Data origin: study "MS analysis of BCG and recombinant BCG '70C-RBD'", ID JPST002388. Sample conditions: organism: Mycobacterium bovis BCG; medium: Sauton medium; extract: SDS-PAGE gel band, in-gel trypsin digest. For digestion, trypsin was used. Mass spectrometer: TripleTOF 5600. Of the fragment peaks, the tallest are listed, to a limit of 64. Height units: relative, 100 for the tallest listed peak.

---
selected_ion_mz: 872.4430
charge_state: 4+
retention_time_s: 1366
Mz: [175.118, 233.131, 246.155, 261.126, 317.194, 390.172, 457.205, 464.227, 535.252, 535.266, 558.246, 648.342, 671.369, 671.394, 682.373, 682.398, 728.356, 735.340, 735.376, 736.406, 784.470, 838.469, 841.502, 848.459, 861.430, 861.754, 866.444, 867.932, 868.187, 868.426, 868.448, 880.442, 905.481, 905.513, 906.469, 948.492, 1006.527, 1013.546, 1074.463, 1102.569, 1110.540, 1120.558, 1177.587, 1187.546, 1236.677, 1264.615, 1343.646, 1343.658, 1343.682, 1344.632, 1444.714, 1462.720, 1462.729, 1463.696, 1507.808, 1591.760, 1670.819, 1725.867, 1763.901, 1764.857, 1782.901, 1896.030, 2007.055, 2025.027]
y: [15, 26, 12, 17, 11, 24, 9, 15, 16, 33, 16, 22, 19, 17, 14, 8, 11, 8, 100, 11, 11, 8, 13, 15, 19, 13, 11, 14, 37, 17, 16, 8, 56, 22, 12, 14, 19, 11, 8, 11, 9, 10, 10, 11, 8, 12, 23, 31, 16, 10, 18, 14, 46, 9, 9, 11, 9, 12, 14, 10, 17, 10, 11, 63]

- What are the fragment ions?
  y1 175.12
y2 246.16
y3 317.19
y4 464.23
y5 535.27
y6 648.34
y7 735.38
y8 848.46
y9 905.48
y10 1006.53
y11 1120.56
y12 1177.59
y13 1264.62
y15 1462.73
y16 1591.76
b2 261.13
b3 390.17
b10 1074.46
b11 1187.55
b12 1343.66
b17 1782.90
b18²⁺ 948.49
b19 2025.03
y8-CH4SO 784.47
y11-H2O 1102.57
y15-H2O 1444.71
b17-H2O 1764.86
a2 233.13
p-H2O⁴⁺ 867.93
p-NH3⁴⁺ 868.19
internal PTSGN 457.21
internal PTSGNT 558.25
p-NH3⁴⁺ 13C 868.43
p-NH3⁴⁺ 13C 868.45

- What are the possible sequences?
  1. M[Oxidation]IEQAEADGLLRPGATILEPTSGNTGISLAM[Oxidation]AAR - almost certain